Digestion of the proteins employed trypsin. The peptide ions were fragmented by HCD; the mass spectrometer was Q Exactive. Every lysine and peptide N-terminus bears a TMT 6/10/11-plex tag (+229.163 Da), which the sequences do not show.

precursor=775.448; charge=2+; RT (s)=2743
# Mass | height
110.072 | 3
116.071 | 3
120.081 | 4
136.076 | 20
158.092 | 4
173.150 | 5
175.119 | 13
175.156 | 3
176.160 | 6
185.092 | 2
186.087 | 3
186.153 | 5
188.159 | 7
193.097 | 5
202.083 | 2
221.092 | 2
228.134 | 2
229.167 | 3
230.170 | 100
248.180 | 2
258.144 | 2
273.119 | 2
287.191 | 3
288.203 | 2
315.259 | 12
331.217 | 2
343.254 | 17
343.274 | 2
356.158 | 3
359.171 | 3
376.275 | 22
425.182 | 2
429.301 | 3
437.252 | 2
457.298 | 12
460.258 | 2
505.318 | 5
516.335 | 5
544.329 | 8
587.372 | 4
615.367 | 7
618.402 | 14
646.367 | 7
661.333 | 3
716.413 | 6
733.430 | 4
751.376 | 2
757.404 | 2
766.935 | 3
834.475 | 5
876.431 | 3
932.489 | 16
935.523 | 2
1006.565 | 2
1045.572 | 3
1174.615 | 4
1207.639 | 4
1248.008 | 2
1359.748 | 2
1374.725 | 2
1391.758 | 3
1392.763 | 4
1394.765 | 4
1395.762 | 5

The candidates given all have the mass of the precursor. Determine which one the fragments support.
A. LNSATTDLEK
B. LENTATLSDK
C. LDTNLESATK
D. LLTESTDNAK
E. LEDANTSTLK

Selected: A, LNSATTDLEK. Matched b and y ion counts: 16 for A, 4 for B, 4 for C, 4 for D and 4 for E.

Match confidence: firm
Peak labels:
y1 376.275
y2 505.318
y3 618.402
y4 733.430
y5 834.475
y6 935.523
y7 1006.565
y9 1207.639
b1 343.254
b2 457.298
b3 544.329
b4 615.367
b5 716.413
b7 932.489
b8 1045.572
b9 1174.615
a1 315.259
a2 429.301
a3 516.335
a4 587.372
precursor-NH3^2+ 766.935
int. NSA 273.119
tag ion 230.170